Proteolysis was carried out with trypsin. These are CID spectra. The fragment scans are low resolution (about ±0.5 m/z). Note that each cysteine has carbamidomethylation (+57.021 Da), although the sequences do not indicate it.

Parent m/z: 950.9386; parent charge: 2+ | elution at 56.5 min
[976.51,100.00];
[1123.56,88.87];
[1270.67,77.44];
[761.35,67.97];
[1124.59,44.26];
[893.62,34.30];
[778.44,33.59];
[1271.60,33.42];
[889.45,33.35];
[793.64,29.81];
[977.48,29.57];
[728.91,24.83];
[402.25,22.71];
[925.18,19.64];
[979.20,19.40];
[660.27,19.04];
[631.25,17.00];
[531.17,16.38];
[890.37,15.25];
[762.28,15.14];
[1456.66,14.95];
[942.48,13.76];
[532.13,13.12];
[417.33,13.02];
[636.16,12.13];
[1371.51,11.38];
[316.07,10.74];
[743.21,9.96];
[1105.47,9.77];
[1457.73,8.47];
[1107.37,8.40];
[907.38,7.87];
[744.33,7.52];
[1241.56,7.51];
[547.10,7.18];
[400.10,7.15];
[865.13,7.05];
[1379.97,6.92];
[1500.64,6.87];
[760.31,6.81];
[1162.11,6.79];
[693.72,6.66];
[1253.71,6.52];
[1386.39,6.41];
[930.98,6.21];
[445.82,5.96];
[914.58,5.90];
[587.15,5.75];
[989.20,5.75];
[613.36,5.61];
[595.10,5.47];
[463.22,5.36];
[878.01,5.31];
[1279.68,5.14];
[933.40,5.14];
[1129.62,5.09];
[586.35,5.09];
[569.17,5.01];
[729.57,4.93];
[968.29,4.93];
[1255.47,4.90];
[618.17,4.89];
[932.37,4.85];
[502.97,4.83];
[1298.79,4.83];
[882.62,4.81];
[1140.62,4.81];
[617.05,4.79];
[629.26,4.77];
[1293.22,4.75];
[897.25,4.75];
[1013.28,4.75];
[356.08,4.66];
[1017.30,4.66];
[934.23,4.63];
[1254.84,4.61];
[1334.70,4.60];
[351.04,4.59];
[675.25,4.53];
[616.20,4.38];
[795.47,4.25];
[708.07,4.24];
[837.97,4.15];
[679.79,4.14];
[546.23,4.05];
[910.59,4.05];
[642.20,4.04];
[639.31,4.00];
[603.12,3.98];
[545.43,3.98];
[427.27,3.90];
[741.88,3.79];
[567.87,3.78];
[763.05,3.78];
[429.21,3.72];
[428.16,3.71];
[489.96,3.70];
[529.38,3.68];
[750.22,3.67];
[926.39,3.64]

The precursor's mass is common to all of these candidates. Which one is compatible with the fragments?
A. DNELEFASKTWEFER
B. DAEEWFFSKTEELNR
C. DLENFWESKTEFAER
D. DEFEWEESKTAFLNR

Option: B; peptide: DAEEWFFSKTEELNR. A count of matched b and y ions gives 2 for A, 20 for B, 4 for C and 3 for D.

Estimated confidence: 99%
Assigned peaks:
m/z 316.07: b3
m/z 402.25: y3
m/z 531.17: y4
m/z 631.25: b5
m/z 636.16: y10²⁺
m/z 660.27: y5
m/z 728.91: y11²⁺
m/z 760.31: b6-H2O
m/z 761.35: y6
m/z 762.28: y6 13C
m/z 778.44: b6
m/z 793.64: y12²⁺
m/z 889.45: y7
m/z 890.37: y7 13C
m/z 893.62: y14²⁺
m/z 907.38: b7-H2O
m/z 976.51: y8
m/z 977.48: y8 13C
m/z 1105.47: y9-H2O
m/z 1123.56: y9
m/z 1124.59: y9 13C
m/z 1140.62: b9
m/z 1241.56: b10
m/z 1270.67: y10
m/z 1271.60: y10 13C
m/z 1456.66: y11
m/z 1457.73: y11 13C